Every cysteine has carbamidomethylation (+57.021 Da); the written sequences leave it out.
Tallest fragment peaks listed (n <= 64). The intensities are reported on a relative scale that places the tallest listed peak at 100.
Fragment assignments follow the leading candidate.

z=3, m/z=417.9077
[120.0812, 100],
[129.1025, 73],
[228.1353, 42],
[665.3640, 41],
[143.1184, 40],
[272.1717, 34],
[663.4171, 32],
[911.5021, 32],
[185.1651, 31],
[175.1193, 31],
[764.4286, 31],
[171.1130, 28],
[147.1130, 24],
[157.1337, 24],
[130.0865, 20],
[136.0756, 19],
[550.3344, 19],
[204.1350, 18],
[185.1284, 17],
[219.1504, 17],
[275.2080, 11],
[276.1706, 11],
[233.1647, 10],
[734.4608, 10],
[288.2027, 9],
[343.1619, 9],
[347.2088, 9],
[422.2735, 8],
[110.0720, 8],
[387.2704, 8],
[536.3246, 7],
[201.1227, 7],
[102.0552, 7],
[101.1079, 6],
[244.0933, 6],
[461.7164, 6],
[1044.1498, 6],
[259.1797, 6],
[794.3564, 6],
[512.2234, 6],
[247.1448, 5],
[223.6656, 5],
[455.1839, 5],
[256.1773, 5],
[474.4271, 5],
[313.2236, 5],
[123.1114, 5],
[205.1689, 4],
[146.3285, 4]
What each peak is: [(147.11, "y1"), (275.21, "y2"), (422.27, "y3"), (536.32, "y4"), (665.36, "y5"), (764.43, "y6"), (911.50, "y7"), (171.11, "b2"), (228.14, "b3"), (129.10, "y1-18"), (130.09, "y1-17"), (143.12, "a2"), (219.15, "int FV-28"), (244.09, "int EN"), (247.14, "int FV"), (276.17, "int FK"), (343.16, "int VEN"), (101.11, "imm. K"), (102.06, "imm. E"), (120.08, "imm. F")]
Peptide candidates:
* LGGLFVENFKK (0.99)
Modifications: none | Elemental formula: C60H94N14O15 | Calculated mass: 1250.7023 Da | Mass error: -0.8 ppm | Matched intensity: 59% | Bond coverage: 9 of 10 | Precursor neutral mass: 1250.701 Da | Residues the ladder does not order: L1-G2

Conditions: Origin (species): Verticillium dahliae JR2. Recorded for this sample: strain: JR2; material: mycelium; medium: potato dextrose medium; time: 72 h growth; extract: GFP-Trap affinity pull-down. Enzyme used for proteolysis: trypsin. Mass spectrometer used: Q Exactive HF. The software merged each recognised isotope cluster into one peak at charge 1.